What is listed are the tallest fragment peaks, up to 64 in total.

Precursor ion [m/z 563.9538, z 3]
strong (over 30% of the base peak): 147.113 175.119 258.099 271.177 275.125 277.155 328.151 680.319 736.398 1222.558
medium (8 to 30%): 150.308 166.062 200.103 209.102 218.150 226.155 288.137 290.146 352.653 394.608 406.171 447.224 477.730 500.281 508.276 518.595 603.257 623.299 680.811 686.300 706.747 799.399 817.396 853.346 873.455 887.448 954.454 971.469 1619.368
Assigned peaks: 147.113 is y1, 218.150 is y2, 736.398 is y6, 873.455 is y7, 275.125 is b2, 603.257 is b5, 817.396 is b7, 954.454 is b8, 477.730 is b8²⁺, 623.299 is b10²⁺, 680.319 is b11²⁺, 328.151 is b3-H2O, 686.300 is b6-H2O, 200.103 is int. AQ, 209.102 is int. HA, 406.171 is int. YQN
Assignment: HHAQETLHYQNLAK
Conf.: 99%
Modifications: none; Matched intensity: 47%; Bonds covered: 8 of 13; Protein match: Retinoic acid-induced protein 1 (RAI1, Q7Z5J4); Species: Homo sapiens; Order not fixed by the main ion series: A3-E5, T6-L7, Y9-Q10

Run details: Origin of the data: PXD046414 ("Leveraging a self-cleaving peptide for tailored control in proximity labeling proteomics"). Material from Homo sapiens was analysed. Experimental condition: material: cells; extract: streptavidin pull-down of biotinylated proteins. Proteins were subjected to digestion with trypsin. Mass spectrometer used: Q Exactive HF. Fragments with a clear isotope pattern were recalculated as singly charged ions.